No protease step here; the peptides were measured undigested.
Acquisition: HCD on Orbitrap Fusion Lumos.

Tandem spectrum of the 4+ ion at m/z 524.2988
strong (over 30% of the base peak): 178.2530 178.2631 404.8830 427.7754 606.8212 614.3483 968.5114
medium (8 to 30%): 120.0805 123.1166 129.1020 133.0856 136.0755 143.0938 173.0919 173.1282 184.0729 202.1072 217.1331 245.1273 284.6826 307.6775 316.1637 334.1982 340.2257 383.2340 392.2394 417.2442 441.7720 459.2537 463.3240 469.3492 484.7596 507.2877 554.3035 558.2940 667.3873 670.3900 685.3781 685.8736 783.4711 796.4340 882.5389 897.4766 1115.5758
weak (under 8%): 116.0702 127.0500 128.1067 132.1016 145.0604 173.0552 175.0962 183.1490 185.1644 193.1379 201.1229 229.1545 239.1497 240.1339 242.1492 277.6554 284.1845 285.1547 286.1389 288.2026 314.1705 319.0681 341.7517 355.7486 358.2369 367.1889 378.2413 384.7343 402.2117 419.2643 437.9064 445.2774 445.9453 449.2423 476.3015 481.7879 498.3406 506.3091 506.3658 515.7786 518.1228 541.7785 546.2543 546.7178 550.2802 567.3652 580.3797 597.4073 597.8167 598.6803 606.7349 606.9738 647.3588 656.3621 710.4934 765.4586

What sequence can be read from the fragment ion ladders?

The 4+ precursor ion, m/z 524.2988, has neutral mass 2093.166 Da.

y series from the C-terminal end, starting value H2O + H+ (19.018):
y1 132.1016: +113.0838 = L/I
y2 288.2026: +156.1010 = R
y3 417.2442: +129.0416 = E
y4 554.3035: +137.0593 = H
y5 667.3873: +113.0838 = L/I
y6 796.4340: +129.0467 = E
y7 897.4766: +101.0426 = T
y8 968.5114: +71.0348 = A
y9 1115.5758: +147.0644 = F
MH+ - last y ion: 978.60 = an open gap

b series, N-terminal end first, starting from the mass of a proton (1.007):
b2 173.0552: +172.0479 = a gap consistent with D + G
b3 286.1389: +113.0837 = L/I
b 670.3900: +384.2511 = an open gap
b 783.4711: +113.0811 = L/I
b 882.5389: +99.0678 = V

The complement of y 1115.5758 lies 97.07 from b 882.5389: P

Result: {172.0479}L{384.2511}LVPFATELHERL, incomplete where a mass is shown. L stands for leucine or isoleucine, which have the same mass.

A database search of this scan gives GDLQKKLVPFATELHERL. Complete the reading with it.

- GD: calculated 172.048, observed 172.0479
- QKK: calculated 384.249, observed 384.2511
The peptide's calculated mass is 2093.163 Da.

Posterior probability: 99%
Fragment matches:
* 120.0805 = imm(F)
* 132.1016 = y1
* 145.0604 = a2
* 173.0552 = b2
* 173.0919 = internal-AT
* 217.1331 = internal-PF-28
* 242.1492 = internal-LQ
* 245.1273 = internal-PF
* 277.6554 = y4^2
* 286.1389 = b3
* 288.2026 = y2
* 316.1637 = internal-PFA
* 334.1982 = y5^2
* 383.2340 = b7-18^2
* 392.2394 = b7^2
* 404.8830 = y10^3
* 417.2442 = y3
* 437.9064 = y11^3
* 441.7720 = b8^2
* 449.2423 = y7^2
* 469.3492 = internal-KKLV
* 481.7879 = b9-17^2
* 484.7596 = y8^2
* 498.3406 = internal-LQKK
* 546.2543 = internal-PFATE
* 554.3035 = y4
* 558.2940 = y9^2
* 597.8167 = y10-18^2
* 606.8212 = y10^2
* 667.3873 = y5
* 670.3900 = b6
* 765.4586 = b7-18
* 783.4711 = b7
* 796.4340 = y6
* 882.5389 = b8
* 897.4766 = y7
* 968.5114 = y8
* 1115.5758 = y9